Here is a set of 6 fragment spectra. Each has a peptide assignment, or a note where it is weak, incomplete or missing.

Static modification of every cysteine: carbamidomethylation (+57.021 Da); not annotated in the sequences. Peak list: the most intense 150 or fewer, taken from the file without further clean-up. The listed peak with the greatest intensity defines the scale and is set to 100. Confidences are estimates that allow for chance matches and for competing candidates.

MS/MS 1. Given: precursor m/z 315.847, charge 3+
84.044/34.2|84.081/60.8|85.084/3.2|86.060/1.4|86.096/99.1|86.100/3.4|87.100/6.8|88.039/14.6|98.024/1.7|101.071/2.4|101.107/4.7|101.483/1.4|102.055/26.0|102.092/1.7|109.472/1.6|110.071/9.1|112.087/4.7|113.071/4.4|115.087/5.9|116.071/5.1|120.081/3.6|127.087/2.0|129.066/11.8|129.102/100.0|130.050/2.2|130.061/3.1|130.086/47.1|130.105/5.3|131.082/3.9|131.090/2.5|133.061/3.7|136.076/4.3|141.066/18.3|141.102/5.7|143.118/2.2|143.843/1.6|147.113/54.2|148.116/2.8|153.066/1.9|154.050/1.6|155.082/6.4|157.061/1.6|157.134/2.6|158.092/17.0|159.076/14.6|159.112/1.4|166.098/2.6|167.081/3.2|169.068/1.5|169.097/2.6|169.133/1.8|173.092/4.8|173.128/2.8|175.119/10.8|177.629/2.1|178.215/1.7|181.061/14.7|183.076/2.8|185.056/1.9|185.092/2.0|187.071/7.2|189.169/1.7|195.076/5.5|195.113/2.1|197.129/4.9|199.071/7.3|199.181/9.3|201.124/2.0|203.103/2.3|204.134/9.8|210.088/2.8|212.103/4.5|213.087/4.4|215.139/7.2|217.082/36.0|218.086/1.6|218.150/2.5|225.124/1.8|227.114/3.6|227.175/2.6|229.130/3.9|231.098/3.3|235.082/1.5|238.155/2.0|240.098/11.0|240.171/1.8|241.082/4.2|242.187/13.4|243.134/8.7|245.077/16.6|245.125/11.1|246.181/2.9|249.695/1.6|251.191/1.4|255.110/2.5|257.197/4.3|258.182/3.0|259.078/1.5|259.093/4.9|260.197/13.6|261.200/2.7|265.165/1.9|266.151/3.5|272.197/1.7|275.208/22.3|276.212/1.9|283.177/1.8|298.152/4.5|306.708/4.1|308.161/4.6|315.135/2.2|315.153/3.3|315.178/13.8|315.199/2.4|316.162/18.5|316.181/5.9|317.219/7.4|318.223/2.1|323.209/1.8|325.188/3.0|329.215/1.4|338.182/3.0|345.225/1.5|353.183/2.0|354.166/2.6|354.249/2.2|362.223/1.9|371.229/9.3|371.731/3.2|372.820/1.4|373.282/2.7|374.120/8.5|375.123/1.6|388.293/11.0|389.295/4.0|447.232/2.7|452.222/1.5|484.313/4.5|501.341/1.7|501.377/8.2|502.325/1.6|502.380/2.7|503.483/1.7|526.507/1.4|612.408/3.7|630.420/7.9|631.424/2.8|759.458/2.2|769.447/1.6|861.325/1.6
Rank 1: (ac)-N(deam)SAEILKK (confidence 0.99)
PTMs: acetylation on the N-terminus and deamidation on N1; Intensity explained: 52%; Residues whose order the peaks leave open: N1-S2
Interpreted peaks:
E-H2O immonium	84.044
K-NH3 immonium	84.081
K-NH3 immonium M+1	85.084
L/I immonium	86.096
L/I immonium M+1	87.100
K immonium	101.107
E immonium	102.055
y1-H2O	129.102
a1	130.050
y1-NH3	130.086
y1-NH3 M+1	131.090
y1	147.113
y1 M+1	148.116
a2	217.082
a2 M+1	218.086
b2	245.077
y4^2	251.191
y2-H2O	257.197
y2-NH3	258.182
y2	275.208
y2 M+1	276.212
y5-H2O^2	306.708
y3	388.293
y3 M+1	389.295
EILK internal	484.313
y4	501.377
y4 M+1	502.380
y5-H2O	612.408
y5	630.420
y5 M+1	631.424

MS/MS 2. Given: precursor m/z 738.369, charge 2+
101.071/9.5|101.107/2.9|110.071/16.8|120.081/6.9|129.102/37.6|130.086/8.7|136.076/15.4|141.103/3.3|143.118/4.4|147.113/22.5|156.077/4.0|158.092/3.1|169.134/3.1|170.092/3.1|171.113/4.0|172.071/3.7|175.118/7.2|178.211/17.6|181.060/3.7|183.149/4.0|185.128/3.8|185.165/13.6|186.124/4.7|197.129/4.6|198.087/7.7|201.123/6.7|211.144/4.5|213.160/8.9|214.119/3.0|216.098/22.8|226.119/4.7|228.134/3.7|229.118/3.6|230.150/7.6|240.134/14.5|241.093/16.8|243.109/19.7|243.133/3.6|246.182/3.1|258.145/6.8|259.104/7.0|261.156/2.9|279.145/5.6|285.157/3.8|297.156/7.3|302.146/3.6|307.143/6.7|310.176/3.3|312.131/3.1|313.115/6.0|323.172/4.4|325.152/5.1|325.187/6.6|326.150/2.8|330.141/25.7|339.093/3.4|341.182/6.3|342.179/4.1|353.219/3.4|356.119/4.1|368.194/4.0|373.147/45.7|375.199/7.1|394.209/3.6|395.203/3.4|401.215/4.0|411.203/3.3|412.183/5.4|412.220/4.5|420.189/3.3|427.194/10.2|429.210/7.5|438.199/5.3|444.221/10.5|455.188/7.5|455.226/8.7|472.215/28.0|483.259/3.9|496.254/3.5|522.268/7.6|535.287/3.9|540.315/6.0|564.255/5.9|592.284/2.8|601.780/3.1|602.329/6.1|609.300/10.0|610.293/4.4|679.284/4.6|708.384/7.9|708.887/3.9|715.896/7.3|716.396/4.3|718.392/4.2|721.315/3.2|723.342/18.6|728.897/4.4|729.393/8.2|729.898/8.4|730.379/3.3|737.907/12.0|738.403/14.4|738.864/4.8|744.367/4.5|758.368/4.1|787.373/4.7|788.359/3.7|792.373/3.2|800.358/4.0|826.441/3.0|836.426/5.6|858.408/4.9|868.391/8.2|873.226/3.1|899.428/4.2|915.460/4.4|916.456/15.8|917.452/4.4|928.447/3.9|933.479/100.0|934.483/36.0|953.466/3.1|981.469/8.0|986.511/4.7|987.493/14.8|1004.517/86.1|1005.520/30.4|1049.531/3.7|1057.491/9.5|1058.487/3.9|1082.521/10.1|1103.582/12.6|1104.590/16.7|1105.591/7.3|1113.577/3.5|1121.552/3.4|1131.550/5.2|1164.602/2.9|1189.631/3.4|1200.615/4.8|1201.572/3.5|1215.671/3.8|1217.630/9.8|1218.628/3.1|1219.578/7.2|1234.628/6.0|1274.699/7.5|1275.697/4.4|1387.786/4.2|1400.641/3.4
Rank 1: (ac)-SQ(deam)NVAPLNSFNNK (confidence 0.85); other (confidence 0.15)
PTMs: acetylation on the N-terminus and deamidation on Q2; Intensity explained: 40%; Residues whose order the peaks leave open: S1-Q2
Interpreted peaks:
K immonium	101.107
F immonium	120.081
y1-H2O	129.102
y1-NH3	130.086
VA-CO internal	143.118
y1	147.113
VA internal	171.113
PL-CO internal	183.149
NV-CO internal	186.124
PL internal	211.144
NV internal	214.119
LN internal	228.134
y2	261.156
NVA internal	285.157
PLN internal	325.187
y3	375.199
PLNS internal	412.220
y4	522.268
y5	609.300
y5 M+1	610.293
y6	723.342
y7	836.426
y8-NH3	916.456
y8-NH3 M+1	917.452
y8	933.479
y8 M+1	934.483
y9-H2O	986.511
y9-NH3	987.493
y9	1004.517
y9 M+1	1005.520
y10	1103.582
y10 M+1	1104.590
y10 M+2	1105.591
y11	1217.630
y11 M+1	1218.628

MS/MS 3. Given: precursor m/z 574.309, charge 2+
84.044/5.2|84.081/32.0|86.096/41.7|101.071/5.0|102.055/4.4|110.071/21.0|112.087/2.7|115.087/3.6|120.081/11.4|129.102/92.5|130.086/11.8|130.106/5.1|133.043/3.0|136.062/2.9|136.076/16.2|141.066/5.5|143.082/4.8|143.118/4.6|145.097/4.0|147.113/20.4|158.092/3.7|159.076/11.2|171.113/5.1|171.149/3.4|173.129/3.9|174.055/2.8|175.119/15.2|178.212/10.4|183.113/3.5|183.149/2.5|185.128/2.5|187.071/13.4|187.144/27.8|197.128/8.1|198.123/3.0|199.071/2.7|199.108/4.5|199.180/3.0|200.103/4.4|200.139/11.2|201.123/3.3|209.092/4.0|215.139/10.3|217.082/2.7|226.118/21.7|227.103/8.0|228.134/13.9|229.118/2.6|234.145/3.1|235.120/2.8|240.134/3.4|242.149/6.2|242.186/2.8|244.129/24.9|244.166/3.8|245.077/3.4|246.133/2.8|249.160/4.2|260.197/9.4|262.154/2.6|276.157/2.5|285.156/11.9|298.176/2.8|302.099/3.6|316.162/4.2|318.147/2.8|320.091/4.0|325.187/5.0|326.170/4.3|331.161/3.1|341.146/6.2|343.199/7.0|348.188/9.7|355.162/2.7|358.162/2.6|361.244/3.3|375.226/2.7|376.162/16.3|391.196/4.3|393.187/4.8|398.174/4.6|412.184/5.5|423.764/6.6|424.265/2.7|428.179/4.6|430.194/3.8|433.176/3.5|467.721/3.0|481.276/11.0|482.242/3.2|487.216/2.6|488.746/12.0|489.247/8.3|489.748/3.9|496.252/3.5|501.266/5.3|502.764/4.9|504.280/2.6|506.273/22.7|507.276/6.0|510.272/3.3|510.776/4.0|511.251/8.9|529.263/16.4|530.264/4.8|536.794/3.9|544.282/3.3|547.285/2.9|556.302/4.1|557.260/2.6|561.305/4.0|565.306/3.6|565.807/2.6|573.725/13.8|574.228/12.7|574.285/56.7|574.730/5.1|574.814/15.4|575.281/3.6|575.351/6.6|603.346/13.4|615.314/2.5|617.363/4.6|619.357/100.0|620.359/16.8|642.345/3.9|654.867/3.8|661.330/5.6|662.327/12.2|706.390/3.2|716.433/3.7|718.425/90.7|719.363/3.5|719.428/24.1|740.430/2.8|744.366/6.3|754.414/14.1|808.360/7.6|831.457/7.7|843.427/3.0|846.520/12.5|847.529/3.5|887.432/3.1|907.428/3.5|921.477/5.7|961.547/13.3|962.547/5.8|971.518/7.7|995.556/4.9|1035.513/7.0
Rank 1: KAN(deam)N(deam)VN(deam)PFLK (confidence 0.40); KAN(deam)N(deam)VNPFLK via the M+1 peak (confidence 0.20); KANN(deam)VN(deam)PFLK via the M+1 peak (confidence 0.15); KAN(deam)NVN(deam)PFLK via the M+1 peak (confidence 0.10)
Interpreted peaks (top candidate):
K-NH3 immonium	84.081
L/I immonium	86.096
F immonium	120.081
y1-H2O	129.102
y1-NH3	130.086
y1-H2O M+1	130.106
y1	147.113
b2-NH3	183.113
b2	200.139
y2-H2O	242.186
y2	260.197
AN(deam)N(deam) internal	302.099
b4-H2O	412.184
b4	430.194
a5	501.266
b5-H2O	511.251
b5	529.263
b5 M+1	530.264
precursor-H2O^2	565.306
precursor-H2O^2 M+1	565.807
y5	619.357
y5 M+1	620.359
y6	718.425
y6 M+1	719.428

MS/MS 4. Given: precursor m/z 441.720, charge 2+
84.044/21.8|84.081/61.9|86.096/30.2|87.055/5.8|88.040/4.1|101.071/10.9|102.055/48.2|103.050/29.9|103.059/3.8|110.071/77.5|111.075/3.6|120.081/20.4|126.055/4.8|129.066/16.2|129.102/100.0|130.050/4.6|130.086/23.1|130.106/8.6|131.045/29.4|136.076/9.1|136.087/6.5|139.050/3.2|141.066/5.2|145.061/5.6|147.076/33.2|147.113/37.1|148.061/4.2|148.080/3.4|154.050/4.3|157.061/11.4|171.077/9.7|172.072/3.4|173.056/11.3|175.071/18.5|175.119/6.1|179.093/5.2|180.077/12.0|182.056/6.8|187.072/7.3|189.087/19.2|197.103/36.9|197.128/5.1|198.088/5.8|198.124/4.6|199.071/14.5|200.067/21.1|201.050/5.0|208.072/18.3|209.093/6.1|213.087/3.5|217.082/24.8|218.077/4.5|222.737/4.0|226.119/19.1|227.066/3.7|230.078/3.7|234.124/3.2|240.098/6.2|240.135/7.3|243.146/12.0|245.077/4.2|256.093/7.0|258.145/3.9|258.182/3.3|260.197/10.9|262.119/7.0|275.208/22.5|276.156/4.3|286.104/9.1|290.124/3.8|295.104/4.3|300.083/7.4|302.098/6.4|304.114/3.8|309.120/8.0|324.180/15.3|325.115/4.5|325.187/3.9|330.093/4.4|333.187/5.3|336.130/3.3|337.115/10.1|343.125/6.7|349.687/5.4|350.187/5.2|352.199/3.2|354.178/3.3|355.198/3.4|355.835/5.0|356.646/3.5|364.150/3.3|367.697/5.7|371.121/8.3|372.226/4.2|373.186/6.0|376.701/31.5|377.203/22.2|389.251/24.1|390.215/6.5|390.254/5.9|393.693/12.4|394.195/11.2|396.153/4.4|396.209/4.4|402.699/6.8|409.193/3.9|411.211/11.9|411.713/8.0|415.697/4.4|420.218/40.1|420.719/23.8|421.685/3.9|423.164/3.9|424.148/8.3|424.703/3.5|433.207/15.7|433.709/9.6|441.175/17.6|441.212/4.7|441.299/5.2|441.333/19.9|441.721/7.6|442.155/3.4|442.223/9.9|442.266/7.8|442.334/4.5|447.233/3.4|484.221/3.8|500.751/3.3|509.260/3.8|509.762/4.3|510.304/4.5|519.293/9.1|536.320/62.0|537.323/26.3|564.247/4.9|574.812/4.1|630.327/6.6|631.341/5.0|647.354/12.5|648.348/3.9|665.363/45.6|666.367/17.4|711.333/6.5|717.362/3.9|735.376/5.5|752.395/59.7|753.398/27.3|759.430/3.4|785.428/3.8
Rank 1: (ac)-SSEFNKK via the M+1 peak (confidence 0.90)
PTMs: acetylation on the N-terminus; Intensity explained: 44%; Residues whose order the peaks leave open: none
Interpreted peaks:
E-H2O immonium	84.044
K-NH3 immonium	84.081
N immonium	87.055
a1	102.055
a1 M+1	103.059
F immonium	120.081
y1-H2O	129.102
b1	130.050
y1-NH3	130.086
y1-H2O M+1	130.106
y1	147.113
a2	189.087
b2-H2O	199.071
b2	217.082
y2-NH3	258.182
y2	275.208
y5-H2O^2	324.180
y5^2	333.187
SEF internal	364.150
y6-H2O^2	367.697
y3-NH3	372.226
y6^2	376.701
y6^2 M+1	377.203
y3	389.251
FNK internal	390.215
y3 M+1	390.254
y4-NH3	519.293
y4	536.320
y4 M+1	537.323
y5-H2O	647.354
y5-H2O M+1	648.348
y5	665.363
y5 M+1	666.367
y6	752.395
y6 M+1	753.398

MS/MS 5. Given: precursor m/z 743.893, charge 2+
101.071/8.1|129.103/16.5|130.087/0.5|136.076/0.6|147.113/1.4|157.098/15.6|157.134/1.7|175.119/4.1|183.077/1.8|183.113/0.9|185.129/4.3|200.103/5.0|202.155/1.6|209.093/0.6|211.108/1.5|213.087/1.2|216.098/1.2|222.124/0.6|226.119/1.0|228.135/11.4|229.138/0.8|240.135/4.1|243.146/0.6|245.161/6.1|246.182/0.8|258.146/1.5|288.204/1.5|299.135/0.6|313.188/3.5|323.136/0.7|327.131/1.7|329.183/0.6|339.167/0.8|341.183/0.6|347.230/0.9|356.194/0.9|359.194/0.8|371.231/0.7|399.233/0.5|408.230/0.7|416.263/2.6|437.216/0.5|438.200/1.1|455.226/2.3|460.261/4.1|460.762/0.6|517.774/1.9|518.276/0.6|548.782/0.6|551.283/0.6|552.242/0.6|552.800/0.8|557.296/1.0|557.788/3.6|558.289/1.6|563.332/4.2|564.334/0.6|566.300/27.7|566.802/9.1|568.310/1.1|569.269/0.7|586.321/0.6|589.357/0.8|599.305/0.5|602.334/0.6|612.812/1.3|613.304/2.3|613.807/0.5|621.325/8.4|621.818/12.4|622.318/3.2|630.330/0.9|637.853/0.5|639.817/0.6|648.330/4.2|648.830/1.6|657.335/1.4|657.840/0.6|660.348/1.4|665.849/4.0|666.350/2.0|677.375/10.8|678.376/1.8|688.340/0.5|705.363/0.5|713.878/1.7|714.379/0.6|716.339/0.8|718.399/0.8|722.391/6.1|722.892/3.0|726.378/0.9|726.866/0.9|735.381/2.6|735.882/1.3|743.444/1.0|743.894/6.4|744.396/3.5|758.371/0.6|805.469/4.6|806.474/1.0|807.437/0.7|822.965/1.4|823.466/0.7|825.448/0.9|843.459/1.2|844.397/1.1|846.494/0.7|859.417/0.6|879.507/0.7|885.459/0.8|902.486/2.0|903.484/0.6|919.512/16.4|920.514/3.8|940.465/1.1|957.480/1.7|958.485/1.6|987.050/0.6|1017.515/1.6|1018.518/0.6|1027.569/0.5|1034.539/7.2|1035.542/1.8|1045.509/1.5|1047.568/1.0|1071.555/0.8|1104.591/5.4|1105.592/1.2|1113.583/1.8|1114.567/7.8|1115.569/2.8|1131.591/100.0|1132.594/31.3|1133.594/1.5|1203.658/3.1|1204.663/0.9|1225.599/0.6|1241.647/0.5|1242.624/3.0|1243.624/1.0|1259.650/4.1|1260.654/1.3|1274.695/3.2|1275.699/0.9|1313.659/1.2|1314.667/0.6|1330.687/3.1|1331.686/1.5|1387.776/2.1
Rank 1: (ac)-IAQPDNKNFQLR via the M+1 peak (confidence 0.99)
PTMs: acetylation on the N-terminus; Intensity explained: 66%; Residues whose order the peaks leave open: none
Interpreted peaks:
Q immonium	101.071
y1	175.119
AQ internal	200.103
PD internal	213.087
QP internal	226.119
NK internal	243.146
y2	288.204
PDN internal	327.131
y3-NH3	399.233
y3	416.263
PDNK internal	455.226
y7^2	460.261
y7^2 M+1	460.762
y8^2	517.774
KNFQ internal	518.276
y9-H2O^2	557.296
y9-NH3^2	557.788
y9-NH3^2 M+1	558.289
y4	563.332
y4 M+1	564.334
y9^2	566.300
y9^2 M+1	566.802
PDNKN internal	569.269
y10-H2O^2	621.325
y10-NH3^2	621.818
y10-NH3^2 M+1	622.318
y10^2	630.330
y11-NH3^2	657.335
y11-NH3^2 M+1	657.840
y5-NH3	660.348
y11^2	665.849
y11^2 M+1	666.350
y5	677.375
y5 M+1	678.376
PDNKNF internal	716.339
y6	805.469
y6 M+1	806.474
y7-NH3	902.486
y7-NH3 M+1	903.484
y7	919.512
y7 M+1	920.514
y8-NH3	1017.515
y8-NH3 M+1	1018.518
y8	1034.539
y8 M+1	1035.542
y9-H2O	1113.583
y9-NH3	1114.567
y9-NH3 M+1	1115.569
y9	1131.591
y9 M+1	1132.594
y9 M+2	1133.594
y10-H2O	1241.647
y10-NH3	1242.624
y10-NH3 M+1	1243.624
y10	1259.650
y10 M+1	1260.654
y11-NH3	1313.659
y11-NH3 M+1	1314.667
y11	1330.687
y11 M+1	1331.686

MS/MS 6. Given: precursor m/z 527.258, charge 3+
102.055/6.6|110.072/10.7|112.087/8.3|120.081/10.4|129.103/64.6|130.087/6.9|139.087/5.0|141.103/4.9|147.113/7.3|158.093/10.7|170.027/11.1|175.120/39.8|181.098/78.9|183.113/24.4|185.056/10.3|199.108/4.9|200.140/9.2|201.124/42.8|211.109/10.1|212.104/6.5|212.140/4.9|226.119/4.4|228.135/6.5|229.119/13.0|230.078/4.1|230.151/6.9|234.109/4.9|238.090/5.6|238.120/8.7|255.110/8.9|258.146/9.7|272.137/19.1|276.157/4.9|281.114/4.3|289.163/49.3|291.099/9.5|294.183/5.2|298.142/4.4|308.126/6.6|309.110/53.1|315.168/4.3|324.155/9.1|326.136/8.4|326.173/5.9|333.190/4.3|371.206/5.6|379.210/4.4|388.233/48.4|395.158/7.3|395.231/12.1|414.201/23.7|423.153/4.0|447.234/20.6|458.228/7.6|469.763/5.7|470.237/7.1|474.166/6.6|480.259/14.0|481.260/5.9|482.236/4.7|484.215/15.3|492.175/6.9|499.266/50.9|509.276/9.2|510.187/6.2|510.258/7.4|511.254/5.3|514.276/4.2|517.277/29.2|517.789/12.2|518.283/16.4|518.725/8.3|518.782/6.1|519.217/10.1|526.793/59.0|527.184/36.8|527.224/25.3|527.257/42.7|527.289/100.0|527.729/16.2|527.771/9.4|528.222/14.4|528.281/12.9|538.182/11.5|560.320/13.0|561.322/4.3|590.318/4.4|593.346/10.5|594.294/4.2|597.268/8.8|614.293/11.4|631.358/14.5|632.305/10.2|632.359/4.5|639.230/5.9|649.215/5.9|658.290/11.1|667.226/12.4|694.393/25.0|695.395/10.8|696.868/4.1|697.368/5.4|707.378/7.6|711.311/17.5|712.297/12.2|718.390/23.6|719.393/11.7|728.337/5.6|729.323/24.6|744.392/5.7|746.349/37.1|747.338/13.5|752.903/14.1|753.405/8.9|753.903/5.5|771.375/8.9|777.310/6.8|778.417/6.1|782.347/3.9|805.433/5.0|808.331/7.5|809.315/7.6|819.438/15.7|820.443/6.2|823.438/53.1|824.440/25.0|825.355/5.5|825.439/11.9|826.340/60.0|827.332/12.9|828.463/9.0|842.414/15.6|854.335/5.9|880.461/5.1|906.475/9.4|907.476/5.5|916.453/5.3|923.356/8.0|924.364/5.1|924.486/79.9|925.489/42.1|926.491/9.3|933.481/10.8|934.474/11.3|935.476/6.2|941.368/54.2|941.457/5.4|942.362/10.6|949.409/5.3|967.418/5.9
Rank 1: unassigned

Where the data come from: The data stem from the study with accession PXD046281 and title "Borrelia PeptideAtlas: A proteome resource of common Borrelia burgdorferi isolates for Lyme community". Species of origin: Borreliella burgdorferi.